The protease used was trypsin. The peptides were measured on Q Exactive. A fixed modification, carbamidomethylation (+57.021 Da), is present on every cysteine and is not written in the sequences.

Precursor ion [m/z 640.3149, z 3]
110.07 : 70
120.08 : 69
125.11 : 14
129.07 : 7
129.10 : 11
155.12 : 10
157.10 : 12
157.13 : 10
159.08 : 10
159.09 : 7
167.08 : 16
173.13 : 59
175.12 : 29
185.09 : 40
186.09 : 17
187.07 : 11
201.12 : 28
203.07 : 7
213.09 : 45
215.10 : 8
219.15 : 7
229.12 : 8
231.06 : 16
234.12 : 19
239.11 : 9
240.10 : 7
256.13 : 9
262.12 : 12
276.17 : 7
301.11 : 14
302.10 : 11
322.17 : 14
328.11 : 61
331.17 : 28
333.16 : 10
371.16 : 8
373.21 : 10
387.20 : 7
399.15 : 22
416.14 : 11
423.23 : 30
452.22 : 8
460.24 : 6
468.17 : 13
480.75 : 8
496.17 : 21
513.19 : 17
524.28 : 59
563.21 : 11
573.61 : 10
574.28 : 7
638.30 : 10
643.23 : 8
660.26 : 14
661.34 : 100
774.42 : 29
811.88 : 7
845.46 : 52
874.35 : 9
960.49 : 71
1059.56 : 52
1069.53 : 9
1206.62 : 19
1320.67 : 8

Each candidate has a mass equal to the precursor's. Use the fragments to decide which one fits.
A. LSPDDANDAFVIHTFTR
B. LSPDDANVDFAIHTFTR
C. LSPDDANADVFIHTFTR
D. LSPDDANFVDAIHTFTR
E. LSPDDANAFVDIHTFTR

LSPDDANFVDAIHTFTR, option D. b and y ion matches: 10 for A, 11 for B, 10 for C, 14 for D and 10 for E.

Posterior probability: 99%
Annotated peaks:
110.07 Imm-H
120.08 Imm-F
157.10 int. SP-CO
159.08 int. DA-CO
167.08 int. SP-H2O
173.13 a2
175.12 y1
185.09 int. SP
186.09 int. AN
187.07 int. DA
201.12 b2
203.07 int. DD-CO
213.09 int. PD
215.10 int. VD
231.06 int. DD
234.12 int. NF-CO
239.11 int. HT
262.12 int. NF
276.17 y2
301.11 int. DAN
302.10 int. DDA
322.17 y5-H2O^2
328.11 int. PDD
331.17 y5^2
333.16 int. ANF
399.15 int. PDDA
416.14 int. DDAN
423.23 y3
480.75 y8^2
513.19 int. PDDAN
524.28 y4
573.61 y15^3
660.26 int. PDDANF
661.34 y5
774.42 y6
845.46 y7
960.49 y8
1059.56 y9
1206.62 y10
1320.67 y11